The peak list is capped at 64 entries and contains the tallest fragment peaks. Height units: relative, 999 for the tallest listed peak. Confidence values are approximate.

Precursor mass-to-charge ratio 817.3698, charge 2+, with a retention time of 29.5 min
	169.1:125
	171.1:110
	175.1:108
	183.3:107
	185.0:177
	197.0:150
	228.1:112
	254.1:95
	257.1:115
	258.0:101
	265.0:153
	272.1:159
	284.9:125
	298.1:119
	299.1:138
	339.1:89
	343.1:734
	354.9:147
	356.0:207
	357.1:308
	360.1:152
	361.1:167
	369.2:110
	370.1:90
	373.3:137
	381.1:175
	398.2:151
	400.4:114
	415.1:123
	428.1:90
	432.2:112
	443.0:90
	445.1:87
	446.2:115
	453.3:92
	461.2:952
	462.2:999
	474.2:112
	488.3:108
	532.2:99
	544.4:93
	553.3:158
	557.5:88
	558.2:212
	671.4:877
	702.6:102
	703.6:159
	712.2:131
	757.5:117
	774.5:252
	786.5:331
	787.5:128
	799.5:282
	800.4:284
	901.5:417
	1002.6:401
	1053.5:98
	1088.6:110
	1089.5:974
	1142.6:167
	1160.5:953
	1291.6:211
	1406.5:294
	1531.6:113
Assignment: LNDMASTDDGTLQSR[+10.0083]
Certainty: very high
Alternative assignments: none close
Mass error: -2.3 ppm
Explained intensity: 44%
Bond coverage: 11 of 14
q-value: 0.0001
Protein: Ran-binding protein 3 (RANBP3, Q9H6Z4)
Position in protein: 428-442
Observed mass: 1632.725 Da
Order not shown by the fragments: L1-N2, G10-L12
Fragment assignments: {"1089.5": "y10", "1160.5": "y11", "671.4": "y6", "343.1": "b3", "901.5": "y8", "1002.6": "y9", "786.5": "y7", "1406.5": "y13", "1291.6": "y12", "185.0": "y1", "1142.6": "y11-H2O", "272.1": "y2", "787.5": "y7 iso1", "446.2": "a4", "400.4": "y3", "474.2": "b4", "228.1": "b2", "254.1": "y2-H2O"}

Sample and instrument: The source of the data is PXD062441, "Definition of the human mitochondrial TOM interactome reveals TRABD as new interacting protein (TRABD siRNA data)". The sample is from Homo sapiens. Conditions of this sample: strain: HEK293 Flp-In T-REx; material: whole cell lysate; medium: SILAC DMEM high glucose with 10% dialyzed FBS; time: 72 h after siRNA transfection; silac mix: TRABD siRNA versus non-targeting siRNA. Peptides were generated by digestion with trypsin. Instrument and fragmentation method: Orbitrap Ascend, HCD. Expect fragment mass errors of up to 0.5 m/z.